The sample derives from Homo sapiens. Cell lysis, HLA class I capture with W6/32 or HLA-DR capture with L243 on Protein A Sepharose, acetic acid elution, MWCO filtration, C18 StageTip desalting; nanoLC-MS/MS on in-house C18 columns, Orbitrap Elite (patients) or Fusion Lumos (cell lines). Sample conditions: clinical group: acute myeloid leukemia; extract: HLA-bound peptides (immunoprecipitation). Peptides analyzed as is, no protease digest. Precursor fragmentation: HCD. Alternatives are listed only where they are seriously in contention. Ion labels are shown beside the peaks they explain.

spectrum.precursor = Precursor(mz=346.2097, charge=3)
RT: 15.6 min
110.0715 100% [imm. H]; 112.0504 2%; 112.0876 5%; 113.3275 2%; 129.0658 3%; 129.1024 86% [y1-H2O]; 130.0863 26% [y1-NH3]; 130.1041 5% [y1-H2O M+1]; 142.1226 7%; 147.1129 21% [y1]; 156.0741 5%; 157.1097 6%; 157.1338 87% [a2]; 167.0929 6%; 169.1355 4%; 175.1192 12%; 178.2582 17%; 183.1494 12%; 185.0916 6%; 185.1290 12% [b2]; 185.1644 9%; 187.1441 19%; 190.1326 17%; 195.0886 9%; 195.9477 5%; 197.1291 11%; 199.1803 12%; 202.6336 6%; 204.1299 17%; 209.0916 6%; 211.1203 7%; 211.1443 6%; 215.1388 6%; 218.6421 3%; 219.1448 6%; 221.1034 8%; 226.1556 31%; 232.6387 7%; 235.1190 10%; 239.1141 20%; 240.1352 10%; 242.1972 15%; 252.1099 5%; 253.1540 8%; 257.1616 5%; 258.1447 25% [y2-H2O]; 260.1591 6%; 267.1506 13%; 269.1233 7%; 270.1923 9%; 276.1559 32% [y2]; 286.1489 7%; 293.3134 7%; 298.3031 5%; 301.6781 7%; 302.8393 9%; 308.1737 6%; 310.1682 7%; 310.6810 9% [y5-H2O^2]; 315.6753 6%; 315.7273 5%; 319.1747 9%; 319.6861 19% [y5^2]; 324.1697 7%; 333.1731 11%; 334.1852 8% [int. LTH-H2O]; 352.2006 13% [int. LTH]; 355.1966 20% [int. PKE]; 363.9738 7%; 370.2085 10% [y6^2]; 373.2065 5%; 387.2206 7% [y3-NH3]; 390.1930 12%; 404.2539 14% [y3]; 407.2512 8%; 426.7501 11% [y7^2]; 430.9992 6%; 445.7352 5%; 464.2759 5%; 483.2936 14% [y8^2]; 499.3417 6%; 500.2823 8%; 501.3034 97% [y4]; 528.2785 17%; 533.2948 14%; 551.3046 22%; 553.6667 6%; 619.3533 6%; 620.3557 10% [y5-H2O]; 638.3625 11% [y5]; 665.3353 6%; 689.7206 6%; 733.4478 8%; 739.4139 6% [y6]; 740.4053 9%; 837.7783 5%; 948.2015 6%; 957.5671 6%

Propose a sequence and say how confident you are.
ALLTHPKEK (confidence 99%)

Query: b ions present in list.
b2.

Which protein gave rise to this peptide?
Importin subunit alpha-3 (KPNA4, O00629), residues 333 to 341.

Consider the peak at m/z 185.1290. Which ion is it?
The m/z 185.1290 peak is b2, meaning the first 2 residues (AL), charge 1+.